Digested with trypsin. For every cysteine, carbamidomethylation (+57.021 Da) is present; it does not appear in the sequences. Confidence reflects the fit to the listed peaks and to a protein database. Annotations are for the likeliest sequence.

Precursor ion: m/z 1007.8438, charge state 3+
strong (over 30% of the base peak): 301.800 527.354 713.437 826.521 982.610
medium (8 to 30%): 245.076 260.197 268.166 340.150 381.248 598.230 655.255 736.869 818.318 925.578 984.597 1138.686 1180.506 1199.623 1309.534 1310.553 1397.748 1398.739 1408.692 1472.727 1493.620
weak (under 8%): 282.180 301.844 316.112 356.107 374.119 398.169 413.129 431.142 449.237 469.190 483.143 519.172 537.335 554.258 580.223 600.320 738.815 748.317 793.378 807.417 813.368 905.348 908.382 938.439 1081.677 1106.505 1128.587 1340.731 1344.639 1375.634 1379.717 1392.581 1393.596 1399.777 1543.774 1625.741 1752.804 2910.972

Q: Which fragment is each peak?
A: 260.197: y2, 527.354: y5, 713.437: y6, 826.521: y7, 925.578: y8, 982.610: y9, 1081.677: y10, 1138.686: y11, 1340.731: y13, 340.150: b3, 469.190: b4, 598.230: b5, 655.255: b6, 818.318: b7, 905.348: b8, 1180.506: b10, 1309.534: b11, 580.223: b5-H2O, 1392.581: b12-H2O, 1393.596: b12-NH3, 1493.620: b13-H2O, 245.076: internal-DE, 268.166: internal-PAV, 316.112: internal-EEG, 356.107: internal-DEE-H2O, 374.119: internal-DEE, 381.248: internal-PAVL, 431.142: internal-DEEG

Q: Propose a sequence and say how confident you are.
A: [Gln->pyro-Glu]-QLDEEGYSKFETTLGSDGVGVLWPAVLK
Confidence: 99%

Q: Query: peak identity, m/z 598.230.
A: m/z 598.230 is assigned as b5, that is, the first 5 residues (QLDEE), charge 1+.

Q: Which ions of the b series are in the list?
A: b3, b4, b5, b6, b7, b8, b10 and b11.

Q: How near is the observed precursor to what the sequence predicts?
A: The theoretical m/z is 1007.8412, which gives an error of +2.5 ppm.